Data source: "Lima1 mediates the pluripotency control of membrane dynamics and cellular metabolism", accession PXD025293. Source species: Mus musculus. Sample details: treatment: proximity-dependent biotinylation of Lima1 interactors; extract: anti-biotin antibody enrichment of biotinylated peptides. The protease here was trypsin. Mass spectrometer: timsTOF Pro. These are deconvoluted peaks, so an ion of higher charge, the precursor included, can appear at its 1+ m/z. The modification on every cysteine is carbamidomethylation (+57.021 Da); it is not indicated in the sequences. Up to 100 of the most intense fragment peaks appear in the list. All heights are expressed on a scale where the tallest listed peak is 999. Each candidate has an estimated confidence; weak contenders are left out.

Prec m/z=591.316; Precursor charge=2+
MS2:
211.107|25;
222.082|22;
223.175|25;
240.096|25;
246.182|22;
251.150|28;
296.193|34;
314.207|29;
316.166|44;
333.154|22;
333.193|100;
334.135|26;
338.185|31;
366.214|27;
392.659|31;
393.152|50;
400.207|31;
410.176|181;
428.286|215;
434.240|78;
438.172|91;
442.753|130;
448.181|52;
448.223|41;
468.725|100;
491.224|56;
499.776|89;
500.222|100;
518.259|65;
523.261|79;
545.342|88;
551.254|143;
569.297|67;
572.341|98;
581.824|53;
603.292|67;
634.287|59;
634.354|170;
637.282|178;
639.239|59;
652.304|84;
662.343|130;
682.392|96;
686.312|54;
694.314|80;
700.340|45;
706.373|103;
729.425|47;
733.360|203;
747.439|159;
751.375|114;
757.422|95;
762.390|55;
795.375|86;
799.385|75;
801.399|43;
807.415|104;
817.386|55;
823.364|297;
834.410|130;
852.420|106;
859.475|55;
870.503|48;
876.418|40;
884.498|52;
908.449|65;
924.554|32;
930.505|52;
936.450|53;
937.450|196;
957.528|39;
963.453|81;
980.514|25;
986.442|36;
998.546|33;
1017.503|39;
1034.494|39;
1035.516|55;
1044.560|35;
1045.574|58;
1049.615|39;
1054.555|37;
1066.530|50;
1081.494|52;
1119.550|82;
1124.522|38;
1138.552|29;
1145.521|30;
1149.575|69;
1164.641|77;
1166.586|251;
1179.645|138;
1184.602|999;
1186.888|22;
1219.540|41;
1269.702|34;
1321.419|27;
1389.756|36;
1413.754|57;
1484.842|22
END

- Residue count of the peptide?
  It has 9 residues.

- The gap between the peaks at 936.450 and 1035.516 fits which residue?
  The gap comes to 99.066. The residue that fits is valine (V), residue mass 99.068.

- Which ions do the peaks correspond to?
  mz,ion
246.182,y2 +VK
545.342,y4 +WL
682.392,y5 +H
957.528,y7 +FQ
1044.560,y8 +S
500.222,b4
637.282,b5 +H
823.364,b6 +W
936.450,b7 +L
468.725,b7(2+)
1035.516,b8 +V
518.259,b8(2+)
333.193,y5-NH3(2+)
1017.503,b8-H2O
908.449,a7

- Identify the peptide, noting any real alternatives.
  HSFQHWLVK, confident, 99%

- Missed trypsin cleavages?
  No.